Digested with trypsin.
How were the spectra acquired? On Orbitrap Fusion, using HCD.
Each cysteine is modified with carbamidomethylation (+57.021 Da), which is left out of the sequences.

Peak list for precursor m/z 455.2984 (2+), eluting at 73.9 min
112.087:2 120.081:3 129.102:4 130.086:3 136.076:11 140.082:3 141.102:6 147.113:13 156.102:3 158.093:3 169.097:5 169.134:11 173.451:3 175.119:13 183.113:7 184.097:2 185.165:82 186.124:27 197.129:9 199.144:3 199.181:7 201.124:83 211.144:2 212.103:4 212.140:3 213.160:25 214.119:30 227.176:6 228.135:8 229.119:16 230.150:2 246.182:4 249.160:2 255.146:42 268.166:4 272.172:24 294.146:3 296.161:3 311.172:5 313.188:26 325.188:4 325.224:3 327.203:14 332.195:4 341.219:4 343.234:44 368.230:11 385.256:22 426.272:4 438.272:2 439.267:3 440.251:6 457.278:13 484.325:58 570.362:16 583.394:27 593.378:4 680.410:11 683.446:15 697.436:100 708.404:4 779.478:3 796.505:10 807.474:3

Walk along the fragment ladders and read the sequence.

The 2+ precursor at m/z 455.2984 corresponds to a neutral mass of 908.582 Da.

From a start of water plus a proton (19.018), the y ions read from the C-terminal end:
y1 175.119: +156.101 = R
y2 272.172: +97.053 = P
y3 385.256: +113.084 = L/I
y4 484.325: +99.069 = V
y5 583.394: +99.069 = V
y6 697.436: +114.042 = N
y7 796.505: +99.069 = V
Last y -> MH+ (whole peptide): 113.08 = L/I

b ladder, read from the N-terminal end, beginning with a proton (1.007):
b2 213.160: +212.153 = maybe L/I + V; order not shown
b3 327.203: +114.043 = N
b4 426.272: +99.069 = V

Peptide: LVNVVLPR | calculated mass: 908.581 Da. The steps do not tell L from I, so the letters chosen there are not shown by the ladders.

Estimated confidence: almost certain
Annotated peaks:
y1 175.119
y2 272.172
y3 385.256
y4 484.325
y5 583.394
y6 697.436
y7 796.505
b2 213.160
b3 327.203
b4 426.272
y1-NH3 158.093
y2-NH3 255.146
y3-NH3 368.230
y6-NH3 680.410
y7-NH3 779.478
a2 185.165
int(VN-CO) 186.124
int(VV) 199.144
int(LP) 211.144
int(VN) 214.119
int(VNV) 313.188
imm R-NH3 112.087